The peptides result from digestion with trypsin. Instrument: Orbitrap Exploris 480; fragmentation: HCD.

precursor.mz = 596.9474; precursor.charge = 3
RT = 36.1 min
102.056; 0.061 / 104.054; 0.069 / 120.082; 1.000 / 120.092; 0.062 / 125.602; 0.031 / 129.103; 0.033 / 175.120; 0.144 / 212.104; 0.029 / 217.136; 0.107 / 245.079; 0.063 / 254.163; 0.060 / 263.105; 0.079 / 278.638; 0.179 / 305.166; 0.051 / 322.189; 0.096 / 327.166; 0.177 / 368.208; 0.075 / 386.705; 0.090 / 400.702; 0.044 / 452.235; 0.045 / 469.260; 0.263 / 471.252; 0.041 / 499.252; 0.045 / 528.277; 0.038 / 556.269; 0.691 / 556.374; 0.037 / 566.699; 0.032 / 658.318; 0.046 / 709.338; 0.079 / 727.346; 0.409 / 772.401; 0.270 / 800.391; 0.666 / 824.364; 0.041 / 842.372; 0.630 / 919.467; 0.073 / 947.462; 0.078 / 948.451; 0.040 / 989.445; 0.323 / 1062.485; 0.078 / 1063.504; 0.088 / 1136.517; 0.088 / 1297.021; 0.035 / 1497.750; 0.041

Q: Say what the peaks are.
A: 175.12 y1; 322.19 y2; 469.26 y3; 727.35 y5; 842.37 y6; 989.45 y7; 1136.52 y8; 254.16 b2; 368.21 b3; 499.25 b4; 556.27 b5; 278.64 b5^2+; 327.17 b6^2+; 800.39 b7; 400.70 b7^2+; 947.46 b8; 1062.49 b9; 305.17 y2-NH3; 452.24 y3-NH3; 709.34 y5-H2O; 824.36 y6-H2O; 471.25 a4; 528.28 a5; 772.40 a7; 919.47 a8; 212.10 int. PN; 245.08 int. DE; 263.11 int. FD; 102.06 Imm-E; 104.05 Imm-M; 120.08 Imm-F

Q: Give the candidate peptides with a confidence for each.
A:
#1 RPNMGPFFDEEFFR (99%)

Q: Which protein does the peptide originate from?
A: Peptidase (C3Y92_02845, A0A4V0YQG6, Solidesulfovibrio carbinolicus), residues 65 to 78.

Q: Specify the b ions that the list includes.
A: b2, b3, b4, b5, b6, b7, b8 and b9.

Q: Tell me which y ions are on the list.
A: y1, y2, y3, y5, y6, y7 and y8.

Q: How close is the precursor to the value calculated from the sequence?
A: With a calculated m/z of 596.9436, the error comes to +6.4 ppm.